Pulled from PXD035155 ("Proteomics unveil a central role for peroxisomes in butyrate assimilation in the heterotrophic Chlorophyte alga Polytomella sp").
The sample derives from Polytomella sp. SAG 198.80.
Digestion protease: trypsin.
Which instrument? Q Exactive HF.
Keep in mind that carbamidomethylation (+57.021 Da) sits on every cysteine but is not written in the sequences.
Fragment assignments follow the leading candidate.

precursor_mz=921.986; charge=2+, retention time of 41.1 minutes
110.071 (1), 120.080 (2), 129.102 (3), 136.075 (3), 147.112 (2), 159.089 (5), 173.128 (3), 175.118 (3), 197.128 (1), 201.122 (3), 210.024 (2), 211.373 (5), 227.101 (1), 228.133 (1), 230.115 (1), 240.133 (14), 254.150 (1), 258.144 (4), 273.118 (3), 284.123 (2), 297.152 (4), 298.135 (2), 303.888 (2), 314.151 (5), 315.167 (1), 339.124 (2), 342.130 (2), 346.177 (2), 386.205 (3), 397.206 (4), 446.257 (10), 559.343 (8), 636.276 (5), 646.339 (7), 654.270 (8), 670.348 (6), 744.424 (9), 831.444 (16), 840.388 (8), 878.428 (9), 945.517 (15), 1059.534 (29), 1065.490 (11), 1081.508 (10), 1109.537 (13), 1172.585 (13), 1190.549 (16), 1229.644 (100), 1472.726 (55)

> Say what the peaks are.
y(1) (147.112) | y(4) (446.257) | y(5) (559.343) | y(7) (744.424) | y(8) (831.444) | y(10) (1059.534) | y(12) (1229.644) | y(14) (1472.726) | b(3) (258.144) | y(1)-H2O (129.102) | b(3)-H2O (240.133) | TV-CO internal (173.128) | TV internal (201.122) | LN internal (228.133) | SGQ internal (273.118) | immonium W (159.089)

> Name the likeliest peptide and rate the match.
GTVIGWGLNNSGQLGLEK, probability 99%